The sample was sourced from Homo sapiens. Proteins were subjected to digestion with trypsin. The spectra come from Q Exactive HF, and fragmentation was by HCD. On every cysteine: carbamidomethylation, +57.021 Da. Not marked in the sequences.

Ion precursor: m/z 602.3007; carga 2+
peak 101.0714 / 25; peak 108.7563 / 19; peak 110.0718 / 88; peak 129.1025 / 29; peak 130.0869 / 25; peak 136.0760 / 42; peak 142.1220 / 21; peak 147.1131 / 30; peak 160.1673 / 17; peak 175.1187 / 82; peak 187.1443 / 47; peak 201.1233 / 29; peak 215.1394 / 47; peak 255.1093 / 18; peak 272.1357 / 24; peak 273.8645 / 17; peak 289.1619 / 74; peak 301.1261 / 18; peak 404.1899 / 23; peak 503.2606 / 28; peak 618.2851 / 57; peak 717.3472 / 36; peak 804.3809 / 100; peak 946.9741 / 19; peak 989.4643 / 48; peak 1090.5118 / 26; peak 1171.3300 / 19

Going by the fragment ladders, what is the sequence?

Since the precursor at m/z 602.3007 has charge 2+, its neutral mass is 1202.587 Da.

y ions in order from the C-terminus, measured from water plus a proton (19.018):
y1 175.1187: +156.1009 = R
y(n) 289.1619: +114.0432 = a mass that would fit N, or G + G
y(n) 404.1899: +115.0280 = D
y(n) 503.2606: +99.0707 = V
y(n) 618.2851: +115.0245 = D
y(n) 717.3472: +99.0621 = V
y(n) 804.3809: +87.0337 = S
y(n) 989.4643: +185.0834 = maybe A + N, or G + Q; order not shown
y(n) 1090.5118: +101.0475 = T
The last y ion falls 113.08 short of MH+, which corresponds to L/I

That gives LT[gap 185.0834]SVDVD[gap 114.0432]R; these steps do not settle the rest. L is written for L/I.

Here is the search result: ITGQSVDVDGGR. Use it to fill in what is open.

185.0834: GQ, 185.080 by calculation
114.0432: GG, 114.043 by calculation
Total: 1202.589 Da calculated, 1202.587 Da from the precursor.

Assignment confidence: 99%
Explained peaks:
175.1187,y1
289.1619,y3
404.1899,y4
503.2606,y5
618.2851,y6
717.3472,y7
804.3809,y8
989.4643,y10
1090.5118,y11
215.1394,b2
272.1357,y3-NH3
187.1443,a2
101.0714,Imm-Q